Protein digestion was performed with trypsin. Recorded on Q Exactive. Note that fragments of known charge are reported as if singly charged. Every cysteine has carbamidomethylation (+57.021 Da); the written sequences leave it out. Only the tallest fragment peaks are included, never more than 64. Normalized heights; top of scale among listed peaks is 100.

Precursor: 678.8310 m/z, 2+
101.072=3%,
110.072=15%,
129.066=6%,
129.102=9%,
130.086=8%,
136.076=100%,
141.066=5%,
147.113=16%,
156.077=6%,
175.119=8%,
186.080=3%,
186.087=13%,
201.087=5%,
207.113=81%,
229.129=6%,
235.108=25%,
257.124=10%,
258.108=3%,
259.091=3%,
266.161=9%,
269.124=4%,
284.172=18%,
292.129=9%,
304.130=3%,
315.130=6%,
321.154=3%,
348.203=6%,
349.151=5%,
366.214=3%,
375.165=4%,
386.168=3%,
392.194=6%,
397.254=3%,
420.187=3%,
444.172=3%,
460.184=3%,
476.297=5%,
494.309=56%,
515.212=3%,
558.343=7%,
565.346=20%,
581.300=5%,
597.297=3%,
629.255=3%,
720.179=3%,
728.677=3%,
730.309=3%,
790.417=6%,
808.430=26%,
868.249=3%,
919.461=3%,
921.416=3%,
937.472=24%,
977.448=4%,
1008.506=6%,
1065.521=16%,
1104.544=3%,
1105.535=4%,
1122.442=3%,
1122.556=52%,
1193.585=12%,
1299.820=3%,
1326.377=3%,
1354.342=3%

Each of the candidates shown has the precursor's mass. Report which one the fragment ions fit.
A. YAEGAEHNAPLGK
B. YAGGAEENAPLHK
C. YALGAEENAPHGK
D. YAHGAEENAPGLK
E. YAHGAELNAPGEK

B: YAGGAEENAPLHK. Matches (b and y ions) = 5 for A, 16 for B, 5 for C, 5 for D and 5 for E.

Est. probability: 99%
Marked peaks:
147.113 → y1
284.172 → y2
397.254 → y3
494.309 → y4
565.346 → y5
808.430 → y7
937.472 → y8
1008.506 → y9
1065.521 → y10
1122.556 → y11
1193.585 → y12
597.297 → y12^2+
235.108 → b2
292.129 → b3
349.151 → b4
420.187 → b5
129.102 → y1-18
130.086 → y1-17
266.161 → y2-18
476.297 → y4-18
790.417 → y7-18
919.461 → y8-18
1104.544 → y11-18
1105.535 → y11-17
207.113 → a2
321.154 → a4
392.194 → a5
101.072 → internal-AG-28
129.066 → internal-AG
186.087 → internal-NA
201.087 → internal-AE
257.124 → internal-AGGA
258.108 → internal-GAE
259.091 → internal-EE
315.130 → internal-ENA
348.203 → internal-PLH
444.172 → internal-AEEN
110.072 → imm(H)
136.076 → imm(Y)